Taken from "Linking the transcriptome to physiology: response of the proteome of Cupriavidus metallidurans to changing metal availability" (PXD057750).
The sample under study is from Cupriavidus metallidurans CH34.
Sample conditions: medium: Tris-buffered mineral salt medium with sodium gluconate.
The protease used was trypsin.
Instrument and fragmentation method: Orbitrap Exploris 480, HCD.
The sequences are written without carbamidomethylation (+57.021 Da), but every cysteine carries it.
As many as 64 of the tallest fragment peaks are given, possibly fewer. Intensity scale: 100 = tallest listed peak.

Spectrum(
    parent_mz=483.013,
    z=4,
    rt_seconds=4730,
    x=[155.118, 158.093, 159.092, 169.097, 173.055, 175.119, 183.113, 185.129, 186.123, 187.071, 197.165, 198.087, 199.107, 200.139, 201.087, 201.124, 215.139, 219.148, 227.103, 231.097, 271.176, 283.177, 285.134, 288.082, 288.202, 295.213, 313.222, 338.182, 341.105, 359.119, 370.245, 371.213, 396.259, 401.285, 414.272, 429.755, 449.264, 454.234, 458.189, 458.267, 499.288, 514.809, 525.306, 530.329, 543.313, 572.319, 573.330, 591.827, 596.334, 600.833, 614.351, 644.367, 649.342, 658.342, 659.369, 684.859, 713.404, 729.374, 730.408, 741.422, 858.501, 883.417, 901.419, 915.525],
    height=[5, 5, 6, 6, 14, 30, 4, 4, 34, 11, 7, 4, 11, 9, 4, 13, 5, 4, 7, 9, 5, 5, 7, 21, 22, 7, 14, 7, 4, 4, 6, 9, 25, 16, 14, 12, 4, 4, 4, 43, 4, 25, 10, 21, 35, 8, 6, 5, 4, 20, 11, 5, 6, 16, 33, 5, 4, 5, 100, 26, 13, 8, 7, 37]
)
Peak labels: y(1)-NH3 (158.093), internal DG (173.055), y(1) (175.119), b(2)-NH3 (183.113), internal AL (185.129), internal GK (186.123), internal AD (187.071), b(2) (200.139), internal EA (201.087), internal LT (215.139), internal TE (231.097), y(2)-NH3 (271.176), internal DGD (288.082), y(2) (288.202), b(3)-H2O (295.213), b(3) (313.222), internal ADGD (359.119), internal LGKA (370.245), b(4)-H2O (396.259), y(3) (401.285), b(4) (414.272), y(7)²⁺ (429.755), y(8)-H2O²⁺ (449.264), y(8)²⁺ (458.267), y(9)²⁺ (514.809), b(5)-H2O (525.306), y(4) (530.329), b(5) (543.313), y(10)²⁺ (572.319), y(11)-H2O²⁺ (591.827), b(6)-H2O (596.334), y(11)²⁺ (600.833), b(6) (614.351), y(12)-H2O²⁺ (649.342), y(12)²⁺ (658.342), y(5) (659.369), y(13)-H2O²⁺ (684.859), b(7) (729.374), y(6) (730.408), y(7) (858.501), b(9)-H2O (883.417), b(9) (901.419), y(8) (915.525)
Candidate: KALTEADGDLGKAEELLR
Match probability: 99%
Theoretical neutral mass: 1928.0215 Da
Explained intensity: 82%
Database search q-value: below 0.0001
Taxon: Cupriavidus metallidurans
Order not fixed by the main ion series: K1-A2